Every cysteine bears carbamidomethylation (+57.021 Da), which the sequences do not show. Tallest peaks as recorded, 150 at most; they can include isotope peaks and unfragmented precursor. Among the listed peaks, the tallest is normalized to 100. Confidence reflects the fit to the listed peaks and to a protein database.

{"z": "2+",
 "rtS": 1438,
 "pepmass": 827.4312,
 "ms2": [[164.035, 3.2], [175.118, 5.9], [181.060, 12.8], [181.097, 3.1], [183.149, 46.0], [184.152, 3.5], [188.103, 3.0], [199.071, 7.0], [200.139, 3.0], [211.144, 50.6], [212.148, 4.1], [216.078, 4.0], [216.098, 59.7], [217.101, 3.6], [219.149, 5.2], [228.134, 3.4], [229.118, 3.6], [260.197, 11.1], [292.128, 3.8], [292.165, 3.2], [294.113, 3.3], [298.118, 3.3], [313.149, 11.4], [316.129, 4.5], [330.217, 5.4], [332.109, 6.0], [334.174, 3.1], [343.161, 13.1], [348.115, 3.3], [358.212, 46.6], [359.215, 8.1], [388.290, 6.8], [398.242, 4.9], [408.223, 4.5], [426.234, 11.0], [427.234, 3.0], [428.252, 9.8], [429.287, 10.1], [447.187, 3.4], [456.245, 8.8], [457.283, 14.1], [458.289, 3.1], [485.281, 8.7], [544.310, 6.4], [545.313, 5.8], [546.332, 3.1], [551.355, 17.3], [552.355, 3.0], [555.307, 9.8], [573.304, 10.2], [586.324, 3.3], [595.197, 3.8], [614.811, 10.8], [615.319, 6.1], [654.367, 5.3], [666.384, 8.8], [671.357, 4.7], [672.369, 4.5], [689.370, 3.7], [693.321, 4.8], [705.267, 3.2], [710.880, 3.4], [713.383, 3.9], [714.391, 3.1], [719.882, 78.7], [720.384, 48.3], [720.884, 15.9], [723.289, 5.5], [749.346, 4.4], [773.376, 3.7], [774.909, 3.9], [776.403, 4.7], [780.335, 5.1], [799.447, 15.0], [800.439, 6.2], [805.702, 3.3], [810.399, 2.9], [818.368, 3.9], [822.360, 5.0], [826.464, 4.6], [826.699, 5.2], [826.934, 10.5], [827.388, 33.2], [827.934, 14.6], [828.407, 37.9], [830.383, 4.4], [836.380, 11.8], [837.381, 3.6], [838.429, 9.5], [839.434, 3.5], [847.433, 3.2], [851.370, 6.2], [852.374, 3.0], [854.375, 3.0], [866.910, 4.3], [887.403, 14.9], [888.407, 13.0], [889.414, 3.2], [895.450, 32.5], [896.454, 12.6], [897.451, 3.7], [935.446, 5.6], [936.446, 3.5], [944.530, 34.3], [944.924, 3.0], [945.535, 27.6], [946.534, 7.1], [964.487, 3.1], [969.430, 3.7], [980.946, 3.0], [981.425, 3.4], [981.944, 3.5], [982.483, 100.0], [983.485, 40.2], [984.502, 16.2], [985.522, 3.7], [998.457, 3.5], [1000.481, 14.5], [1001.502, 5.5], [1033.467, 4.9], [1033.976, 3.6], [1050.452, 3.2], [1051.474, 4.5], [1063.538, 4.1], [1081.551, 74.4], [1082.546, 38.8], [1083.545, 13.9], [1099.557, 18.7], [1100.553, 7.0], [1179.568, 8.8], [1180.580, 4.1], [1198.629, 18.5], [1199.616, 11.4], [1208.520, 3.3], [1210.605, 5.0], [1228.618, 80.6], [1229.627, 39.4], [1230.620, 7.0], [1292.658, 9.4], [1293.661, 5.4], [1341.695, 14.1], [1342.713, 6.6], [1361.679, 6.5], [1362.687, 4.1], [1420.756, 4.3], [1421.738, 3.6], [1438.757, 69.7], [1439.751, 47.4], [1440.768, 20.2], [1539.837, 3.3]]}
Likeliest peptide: SQPLFVSGGDDYKIK
P(correct): 0.99
Modifications: none
Precursor error: +4.1 ppm
Bonds covered: 11 of 14
Assignments:
- 982.483: y9
- 1228.618: y11
- 719.882: y13++
- 1081.551: y10
- 1438.757: y13
- 216.098: b2
- 211.144: PL internal
- 720.384: y13++ isotope
- 1439.751: y13 isotope
- 358.212: PLF internal
- 183.149: PL-CO internal
- 983.485: y9 isotope
- 1229.627: y11 isotope
- 1082.546: y10 isotope
- 895.450: y8
- 551.355: y4
- 720.884: y13++ 2nd isotope
- 457.283: PLFV internal
- 1341.695: y12
- 1083.545: y10 2nd isotope
- 896.454: y8 isotope
- 313.149: b3
- 260.197: y2
- 426.234: b4
- 614.811: y11++
- 573.304: b5
- 838.429: y7
- 666.384: y5
- 359.215: PLF internal isotope
- 1230.620: y11 2nd isotope
- 199.071: b2-NH3
- 388.290: y3
- 544.310: PLFVS internal
- 654.367: b6-H2O
- 1210.605: y11-H2O
- 398.242: a4
- 671.357: y12++
- 672.369: b6
- 408.223: b4-H2O
- 1420.756: y13-H2O
- 212.148: PL internal isotope
- 1063.538: y10-H2O
- 774.909: y14-H2O++
- 897.451: y8 2nd isotope
- 1421.738: y13-NH3
- 217.101: b2 isotope
- 184.152: PL-CO internal isotope
- 839.434: y7 isotope
- 710.880: y13-H2O++
- 292.165: YK internal
- 334.174: FVS internal
- 458.289: PLFV internal isotope
- 188.103: a2
- 552.355: y4 isotope
- 427.234: b4 isotope

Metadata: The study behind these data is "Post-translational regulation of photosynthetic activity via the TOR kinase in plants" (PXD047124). Source species: Nicotiana benthamiana. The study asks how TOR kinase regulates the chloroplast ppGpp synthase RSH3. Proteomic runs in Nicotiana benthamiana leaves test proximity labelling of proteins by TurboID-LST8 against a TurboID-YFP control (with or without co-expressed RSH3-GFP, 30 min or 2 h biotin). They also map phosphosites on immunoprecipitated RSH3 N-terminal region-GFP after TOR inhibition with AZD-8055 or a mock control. The sample: material: leaf; treatment: AZD-8055 (TOR inhibitor); dose: 10 µM. Proteolytic enzyme: trypsin. Measured on Q Exactive (HCD).